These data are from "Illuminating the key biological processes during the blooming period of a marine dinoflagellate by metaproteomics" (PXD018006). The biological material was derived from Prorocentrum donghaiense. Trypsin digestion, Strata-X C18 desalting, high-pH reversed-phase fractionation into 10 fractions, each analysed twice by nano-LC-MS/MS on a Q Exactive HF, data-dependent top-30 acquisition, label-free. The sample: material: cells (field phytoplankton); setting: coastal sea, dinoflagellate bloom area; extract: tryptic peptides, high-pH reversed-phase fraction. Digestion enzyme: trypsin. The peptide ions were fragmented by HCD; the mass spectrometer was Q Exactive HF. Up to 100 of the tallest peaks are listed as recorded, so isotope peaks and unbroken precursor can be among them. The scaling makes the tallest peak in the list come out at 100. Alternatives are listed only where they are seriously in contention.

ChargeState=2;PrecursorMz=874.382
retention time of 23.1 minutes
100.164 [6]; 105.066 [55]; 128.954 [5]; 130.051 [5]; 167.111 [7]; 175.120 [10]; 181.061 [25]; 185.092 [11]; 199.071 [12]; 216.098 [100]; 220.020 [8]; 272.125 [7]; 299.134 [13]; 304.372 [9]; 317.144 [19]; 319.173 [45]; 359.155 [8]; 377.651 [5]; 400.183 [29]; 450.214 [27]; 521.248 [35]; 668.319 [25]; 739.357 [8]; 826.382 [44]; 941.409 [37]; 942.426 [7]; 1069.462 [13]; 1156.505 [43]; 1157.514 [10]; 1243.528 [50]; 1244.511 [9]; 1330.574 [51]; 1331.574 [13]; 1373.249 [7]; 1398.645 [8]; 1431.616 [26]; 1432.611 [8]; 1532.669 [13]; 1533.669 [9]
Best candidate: SQTTSSSQDSAFAMGSR
Est. probability: 0.99
PTMs: none
Matched intensity: 78%
Backbone bonds with an ion: 14 of 16
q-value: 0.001
Precursor neutral mass: 1746.749 Da
Ion assignments: 175.120 [y1] | 199.071 [b2-17] | 216.098 [b2] | 299.134 [b3-18] | 317.144 [b3] | 319.173 [y3] | 400.183 [b4-18] | 450.214 [y4] | 521.248 [y5] | 668.319 [y6] | 739.357 [y7] | 826.382 [y8] | 941.409 [y9] | 1069.462 [y10] | 1156.505 [y11] | 1157.514 [y11 isotope] | 1243.528 [y12] | 1330.574 [y13] | 1331.574 [y13 isotope] | 1431.616 [y14] | 1432.611 [y14 isotope] | 1532.669 [y15] | 1533.669 [y15 isotope]